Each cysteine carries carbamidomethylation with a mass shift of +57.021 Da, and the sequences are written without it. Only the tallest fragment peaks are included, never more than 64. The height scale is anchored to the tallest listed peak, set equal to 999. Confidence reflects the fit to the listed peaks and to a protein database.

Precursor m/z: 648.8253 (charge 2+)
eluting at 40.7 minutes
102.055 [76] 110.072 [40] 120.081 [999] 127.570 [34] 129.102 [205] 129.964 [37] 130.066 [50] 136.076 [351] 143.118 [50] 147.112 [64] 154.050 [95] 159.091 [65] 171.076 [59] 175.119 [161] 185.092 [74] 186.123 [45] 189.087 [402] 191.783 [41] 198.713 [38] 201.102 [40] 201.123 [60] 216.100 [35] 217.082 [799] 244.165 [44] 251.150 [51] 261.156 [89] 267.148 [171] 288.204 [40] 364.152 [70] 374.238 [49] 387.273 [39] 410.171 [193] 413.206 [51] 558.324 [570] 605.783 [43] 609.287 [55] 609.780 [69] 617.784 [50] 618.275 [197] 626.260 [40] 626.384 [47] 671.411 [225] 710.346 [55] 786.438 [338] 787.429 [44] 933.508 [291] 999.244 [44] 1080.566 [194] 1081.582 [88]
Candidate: SEFFDLPSLNK
How sure: confident
Calculated monoisotopic mass: 1295.6398 Da
Intensity explained: 68%
Bonds covered: 8 of 10
Source protein: GDP-fucose protein O-fucosyltransferase 2 (POFUT2, Q9Y2G5)
Protein positions: 105-115
Species: Homo sapiens
Neutral mass: 1295.636 Da
Fragment annotation: [(147.112, "y1"), (261.156, "y2"), (374.238, "y3"), (558.324, "y5"), (671.411, "y6"), (786.438, "y7"), (933.508, "y8"), (1080.566, "y9"), (217.082, "b2"), (364.152, "b3"), (129.102, "y1-H2O"), (189.087, "a2"), (185.092, "internal-PS"), (201.123, "internal-SL"), (410.171, "internal-FFD"), (413.206, "internal-DLPS"), (102.055, "imm(E)"), (120.081, "imm(F)")]

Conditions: In terms of species, the sample is from Homo sapiens. Sample details: run type: fraction series; strain: Hep3B; material: cells; health: hepatocellular carcinoma; method: Q Exactive, data-dependent LC-MS/MS; fraction: fraction 9. The fragments were produced by HCD.